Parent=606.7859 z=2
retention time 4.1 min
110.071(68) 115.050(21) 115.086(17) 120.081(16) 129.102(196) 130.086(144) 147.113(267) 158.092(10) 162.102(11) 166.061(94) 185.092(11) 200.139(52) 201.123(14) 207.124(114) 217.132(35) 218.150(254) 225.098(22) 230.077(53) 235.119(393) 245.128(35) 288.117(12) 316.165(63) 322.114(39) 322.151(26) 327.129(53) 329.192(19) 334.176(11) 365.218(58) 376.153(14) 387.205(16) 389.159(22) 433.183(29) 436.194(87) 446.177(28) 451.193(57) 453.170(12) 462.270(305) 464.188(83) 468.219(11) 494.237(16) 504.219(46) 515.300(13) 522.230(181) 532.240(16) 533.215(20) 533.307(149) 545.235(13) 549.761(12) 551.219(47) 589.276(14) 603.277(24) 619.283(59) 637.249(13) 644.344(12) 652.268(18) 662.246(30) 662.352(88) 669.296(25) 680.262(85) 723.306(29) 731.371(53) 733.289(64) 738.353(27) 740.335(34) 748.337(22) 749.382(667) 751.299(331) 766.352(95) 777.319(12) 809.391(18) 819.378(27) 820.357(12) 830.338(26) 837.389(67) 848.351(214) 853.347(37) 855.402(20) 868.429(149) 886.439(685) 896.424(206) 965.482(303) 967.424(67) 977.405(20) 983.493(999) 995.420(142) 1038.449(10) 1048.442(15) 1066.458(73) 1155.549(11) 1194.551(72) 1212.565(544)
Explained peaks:
- 110.071: immonium H
- 115.050: b2
- 120.081: immonium F
- 129.102: y1-H2O
- 130.086: y1-NH3
- 147.113: y1
- 200.139: y2-H2O
- 201.123: y2-NH3
- 207.124: internal PH-CO
- 217.132: internal PF-CO
- 218.150: y2
- 225.098: internal HS
- 230.077: b3
- 235.119: internal PH
- 245.128: internal PF
- 288.117: internal SEA
- 316.165: internal APF
- 322.151: internal PHS
- 327.129: b4
- 365.218: y3
- 376.153: b8^2
- 436.194: a5
- 446.177: b5-H2O
- 451.193: internal PHSE
- 462.270: y4
- 464.188: b5
- 522.230: internal PHSEA
- 533.307: y5
- 549.761: y10^2
- 551.219: b6
- 619.283: internal PHSEAP
- 644.344: y6-H2O
- 652.268: a7
- 662.246: b7-H2O
- 662.352: y6
- 680.262: b7
- 723.306: a8
- 731.371: y7-H2O
- 733.289: b8-H2O
- 749.382: y7
- 751.299: b8
- 820.357: a9
- 830.338: b9-H2O
- 848.351: b9
- 868.429: y8-H2O
- 886.439: y8
- 965.482: y9-H2O
- 967.424: a10
- 977.405: b10-H2O
- 983.493: y9
- 995.420: b10
- 1048.442: b11-H2O
- 1066.458: b11
- 1155.549: y11
- 1212.565: p
ID: GGDPHSEAPFAK (99%)
Mods: none
Elemental formula: C53H77N15O18
Calculated monoisotopic mass: 1211.5571 Da
Intensity explained: 87%
Backbone bonds with an ion: 11 of 11
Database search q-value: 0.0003
Residues whose order the peaks leave open: none

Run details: Recorded for this sample: material: cells. Protease for the digest: trypsin. The mass spectrometer was Orbitrap Fusion Lumos.